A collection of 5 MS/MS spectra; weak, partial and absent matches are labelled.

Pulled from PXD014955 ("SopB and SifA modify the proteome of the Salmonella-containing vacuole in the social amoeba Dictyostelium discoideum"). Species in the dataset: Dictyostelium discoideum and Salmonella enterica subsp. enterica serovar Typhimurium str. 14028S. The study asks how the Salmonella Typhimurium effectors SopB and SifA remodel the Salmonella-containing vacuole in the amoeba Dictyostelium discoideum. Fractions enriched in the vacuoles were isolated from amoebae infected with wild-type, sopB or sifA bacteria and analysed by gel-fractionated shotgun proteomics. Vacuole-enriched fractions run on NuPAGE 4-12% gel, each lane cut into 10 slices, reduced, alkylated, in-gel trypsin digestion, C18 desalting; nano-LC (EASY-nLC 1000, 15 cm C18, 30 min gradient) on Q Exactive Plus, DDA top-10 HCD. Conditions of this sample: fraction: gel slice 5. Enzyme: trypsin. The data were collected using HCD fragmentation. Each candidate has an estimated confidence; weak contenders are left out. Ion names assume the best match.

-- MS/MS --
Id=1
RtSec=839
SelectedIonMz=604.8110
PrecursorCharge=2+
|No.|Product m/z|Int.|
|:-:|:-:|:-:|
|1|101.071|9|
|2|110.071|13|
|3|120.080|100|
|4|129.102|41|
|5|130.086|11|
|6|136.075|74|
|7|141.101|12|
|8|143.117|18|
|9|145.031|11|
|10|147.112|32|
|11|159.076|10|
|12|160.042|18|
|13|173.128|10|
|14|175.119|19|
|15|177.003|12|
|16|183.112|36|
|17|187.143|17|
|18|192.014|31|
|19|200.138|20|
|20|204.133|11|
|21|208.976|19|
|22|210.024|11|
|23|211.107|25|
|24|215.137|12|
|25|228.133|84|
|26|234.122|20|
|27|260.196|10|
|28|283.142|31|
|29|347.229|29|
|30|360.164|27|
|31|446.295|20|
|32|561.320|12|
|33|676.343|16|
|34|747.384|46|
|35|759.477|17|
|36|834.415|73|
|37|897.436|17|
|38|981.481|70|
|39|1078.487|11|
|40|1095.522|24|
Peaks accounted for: 147.112 (y1 +K) | 260.196 (y2 +L) | 347.229 (y3 +S) | 446.295 (y4 +V) | 561.320 (y5 +D) | 676.343 (y6 +D) | 747.384 (y7 +A) | 834.415 (y8 +S) | 981.481 (y9 +F) | 1095.522 (y10 +N) | 228.133 (b2 +IN) | 129.102 (y1-H2O) | 130.086 (y1-NH3) | 1078.487 (y10-NH3) | 211.107 (b2-NH3) | 200.138 (a2) | 159.076 (SA internal) | 120.080 (Imm-F)
Peptide: INFSADDVSLK
Match confidence: 99%
Elemental formula: C53H85N13O19 | Mass error: -0.8 ppm | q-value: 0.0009 | Protein match: Inosine-5'-monophosphate dehydrogenase (impdh, Q54QQ0) | Measured neutral mass: 1207.607 Da | Peptide ends: one end was not made by the enzyme | Residues whose order the peaks leave open: none

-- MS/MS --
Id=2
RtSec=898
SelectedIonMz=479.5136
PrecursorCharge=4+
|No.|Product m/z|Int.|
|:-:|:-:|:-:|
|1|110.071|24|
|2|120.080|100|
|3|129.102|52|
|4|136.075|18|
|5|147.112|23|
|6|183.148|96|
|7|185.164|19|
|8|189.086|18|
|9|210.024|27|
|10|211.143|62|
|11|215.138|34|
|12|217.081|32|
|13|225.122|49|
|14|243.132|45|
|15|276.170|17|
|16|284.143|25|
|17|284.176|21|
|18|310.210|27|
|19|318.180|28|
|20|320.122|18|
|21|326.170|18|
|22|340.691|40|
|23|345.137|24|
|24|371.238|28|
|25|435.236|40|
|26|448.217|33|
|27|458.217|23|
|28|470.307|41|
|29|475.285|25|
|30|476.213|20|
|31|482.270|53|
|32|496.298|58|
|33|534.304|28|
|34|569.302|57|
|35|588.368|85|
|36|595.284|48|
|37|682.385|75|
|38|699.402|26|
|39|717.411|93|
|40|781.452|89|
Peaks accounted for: 147.112 (y1 +K) | 482.270 (y4 +PTH) | 569.302 (y5 +S) | 682.385 (y6 +L) | 781.452 (y7 +V) | 496.298 (y9++ +PI) | 276.170 (b2 +FK) | 448.217 (b4 +N[Deamidated]G) | 595.284 (b5 +F) | 129.102 (y1-H2O) | 310.210 (PIV internal) | 318.180 (GFI internal) | 320.122 (N[Deamidated]GF internal) | 326.170 (DPI internal) | 110.071 (Imm-H) | 120.080 (Imm-F)
Peptide: FKN[Deamidated]GFITDPIVLSPTHK
Match confidence: 95%
Elemental formula: C90H139N21O25 | Mass error: +0.1 ppm | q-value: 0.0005 | Protein match: Inosine-5'-monophosphate dehydrogenase (impdh, Q54QQ0) | Measured neutral mass: 1914.025 Da | Residues whose order the peaks leave open: F1-K2, N3-G4, I6-D8, P9-I10, P14-H16

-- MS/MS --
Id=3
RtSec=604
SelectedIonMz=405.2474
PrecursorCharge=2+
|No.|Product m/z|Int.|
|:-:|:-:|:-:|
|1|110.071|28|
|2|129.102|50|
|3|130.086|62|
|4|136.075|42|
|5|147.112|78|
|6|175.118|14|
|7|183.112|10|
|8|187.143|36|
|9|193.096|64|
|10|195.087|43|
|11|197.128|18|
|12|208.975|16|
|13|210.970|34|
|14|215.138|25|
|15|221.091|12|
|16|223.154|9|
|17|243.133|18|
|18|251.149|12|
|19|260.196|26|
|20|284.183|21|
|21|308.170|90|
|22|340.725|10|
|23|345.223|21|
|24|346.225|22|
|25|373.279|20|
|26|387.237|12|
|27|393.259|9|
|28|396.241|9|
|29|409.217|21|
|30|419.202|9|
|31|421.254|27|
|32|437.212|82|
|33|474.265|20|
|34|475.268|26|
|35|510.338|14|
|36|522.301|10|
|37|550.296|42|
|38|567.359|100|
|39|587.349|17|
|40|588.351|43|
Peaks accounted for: 147.112 (y1 +K) | 260.196 (y2 +I) | 373.279 (y3 +I) | 510.338 (y4 +H) | 567.359 (y5 +G) | 284.183 (y5++) | 340.725 (y6++ +I) | 243.133 (b2 +[Formyl]-TI) | 437.212 (b4 +GH) | 550.296 (b5 +I) | 129.102 (y1-H2O) | 130.086 (y1-NH3) | 419.202 (b4-H2O) | 215.138 (a2) | 409.217 (a4) | 522.301 (a5) | 396.241 (precursor-H2O++) | 195.087 (GH internal) | 223.154 (HI-CO internal) | 251.149 (HI internal) | 308.170 (IGH internal) | 421.254 (IGHI internal) | 110.071 (Imm-H)
Peptide: [Formyl]-TIGHIIK
Match confidence: 70%
Next best: T[Formyl]IGHIIK [15%]
Protein match: Inosine-5'-monophosphate dehydrogenase (impdh, Q54QQ0) | Measured neutral mass: 808.480 Da

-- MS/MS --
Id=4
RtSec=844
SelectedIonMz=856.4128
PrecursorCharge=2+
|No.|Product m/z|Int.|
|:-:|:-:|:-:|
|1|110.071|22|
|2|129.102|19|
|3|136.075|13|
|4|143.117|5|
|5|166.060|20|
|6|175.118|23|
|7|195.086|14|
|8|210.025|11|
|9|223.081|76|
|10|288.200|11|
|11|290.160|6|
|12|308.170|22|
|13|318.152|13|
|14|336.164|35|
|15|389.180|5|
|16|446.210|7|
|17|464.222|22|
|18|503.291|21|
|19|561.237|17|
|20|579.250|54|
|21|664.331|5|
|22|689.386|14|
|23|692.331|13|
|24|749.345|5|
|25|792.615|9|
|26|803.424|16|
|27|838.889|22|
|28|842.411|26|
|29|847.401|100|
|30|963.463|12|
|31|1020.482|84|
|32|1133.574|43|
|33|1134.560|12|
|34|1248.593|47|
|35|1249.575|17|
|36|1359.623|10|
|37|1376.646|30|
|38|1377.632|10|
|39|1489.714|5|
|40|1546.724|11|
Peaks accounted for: 175.118 (y1 +R) | 288.200 (y2 +L) | 503.291 (y4 +TN) | 689.386 (y6 +SV) | 803.424 (y7 +N) | 963.463 (y8 +C[Carbamidomethyl]) | 1020.482 (y9 +G) | 1133.574 (y10 +L) | 1248.593 (y11 +D) | 1376.646 (y12 +Q) | 1489.714 (y13 +L) | 166.060 (b1 +[Formyl]-H) | 223.081 (b2 +G) | 336.164 (b3 +L) | 464.222 (b4 +Q) | 579.250 (b5 +D) | 692.331 (b6 +L) | 749.345 (b7 +G) | 1359.623 (y12-NH3) | 318.152 (b3-H2O) | 446.210 (b4-H2O) | 561.237 (b5-H2O) | 195.086 (a2) | 308.170 (a3) | 847.401 (precursor-H2O++) | 110.071 (Imm-H)
Peptide: [Formyl]-HGLQDLGC[Carbamidomethyl]NSVTNLR
Match confidence: 90%
Elemental formula: C69H114N24O25S | Mass error: +0.2 ppm | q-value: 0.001 | Protein match: Inosine-5'-monophosphate dehydrogenase (impdh, Q54QQ0) | Measured neutral mass: 1710.811 Da | Residues whose order the peaks leave open: S10-V11, T12-N13

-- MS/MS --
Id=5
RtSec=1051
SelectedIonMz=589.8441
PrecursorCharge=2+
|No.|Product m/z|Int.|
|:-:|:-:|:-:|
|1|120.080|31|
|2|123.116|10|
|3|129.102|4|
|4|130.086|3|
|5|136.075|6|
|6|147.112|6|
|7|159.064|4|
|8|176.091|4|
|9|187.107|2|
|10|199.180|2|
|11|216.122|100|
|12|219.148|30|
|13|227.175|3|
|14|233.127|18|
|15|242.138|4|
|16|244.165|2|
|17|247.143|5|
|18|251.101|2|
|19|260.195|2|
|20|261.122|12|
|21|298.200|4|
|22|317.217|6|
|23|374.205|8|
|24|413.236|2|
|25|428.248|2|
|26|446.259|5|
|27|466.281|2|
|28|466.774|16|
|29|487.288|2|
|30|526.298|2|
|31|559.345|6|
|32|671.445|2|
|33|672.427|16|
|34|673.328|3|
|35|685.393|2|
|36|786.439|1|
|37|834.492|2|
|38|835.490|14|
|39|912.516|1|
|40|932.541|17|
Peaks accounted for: 147.112 (y1 +K) | 260.195 (y2 +I) | 317.217 (y3 +G) | 446.259 (y4 +Q[Deamidated]) | 559.345 (y5 +I) | 672.427 (y6 +L) | 835.490 (y7 +Y) | 932.541 (y8 +P) | 466.774 (y8++) | 247.143 (b2 +FV) | 129.102 (y1-H2O) | 130.086 (y1-NH3) | 428.248 (y4-H2O) | 219.148 (a2) | 199.180 (LI-CO internal) | 227.175 (LI internal) | 233.127 (PY-CO internal) | 261.122 (PY internal) | 374.205 (PYL internal) | 413.236 (LIQ[Deamidated]G internal) | 487.288 (PYLI internal) | 120.080 (Imm-F) | 136.075 (Imm-Y)
Peptide: FVPYLIQ[Deamidated]GIK
Match confidence: 99%
Elemental formula: C59H91N11O14 | Mass error: -0.9 ppm | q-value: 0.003 | Protein match: Inosine-5'-monophosphate dehydrogenase (impdh, Q54QQ0) | Measured neutral mass: 1177.674 Da | Residues whose order the peaks leave open: F1-V2